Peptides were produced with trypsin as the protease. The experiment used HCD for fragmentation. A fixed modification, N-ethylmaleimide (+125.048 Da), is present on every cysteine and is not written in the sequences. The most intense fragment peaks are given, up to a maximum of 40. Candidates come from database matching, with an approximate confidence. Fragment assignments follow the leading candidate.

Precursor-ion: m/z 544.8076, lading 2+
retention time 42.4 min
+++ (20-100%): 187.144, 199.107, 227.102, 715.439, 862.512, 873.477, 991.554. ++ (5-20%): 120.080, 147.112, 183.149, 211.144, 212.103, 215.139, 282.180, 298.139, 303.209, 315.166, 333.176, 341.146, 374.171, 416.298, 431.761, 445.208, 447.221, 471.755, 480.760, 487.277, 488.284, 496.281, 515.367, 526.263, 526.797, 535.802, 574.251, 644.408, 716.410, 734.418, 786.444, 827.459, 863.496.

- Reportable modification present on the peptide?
  No modifications to list.

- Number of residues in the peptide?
  9 residues in total.

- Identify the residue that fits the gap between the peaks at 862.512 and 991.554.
  The observed gap, 129.042, agrees with the residue mass of glutamate (E), 129.043.

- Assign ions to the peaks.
  y7	862.512
b2	227.102
y6	715.439
a2	199.107
y8	991.554
y5	644.408
b3	374.171
y7²⁺	431.761
y4	515.367
immonium F	120.080
internal-FAEV	447.221
y8²⁺	496.281
p-H2O²⁺	535.802
b4	445.208
b8²⁺	471.755
y8-H2O²⁺	487.277
y1	147.112
y3	416.298
b5	574.251

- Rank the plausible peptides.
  {"PEFAEVIRK": "99%"}

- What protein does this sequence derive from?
  2-methoxy-6-polyprenyl-1,4-benzoquinol methylase, mitochondrial (COQ5, A0A061B129, Rhodotorula toruloides), residues 290 to 298; number of other genes with the same peptide: 1.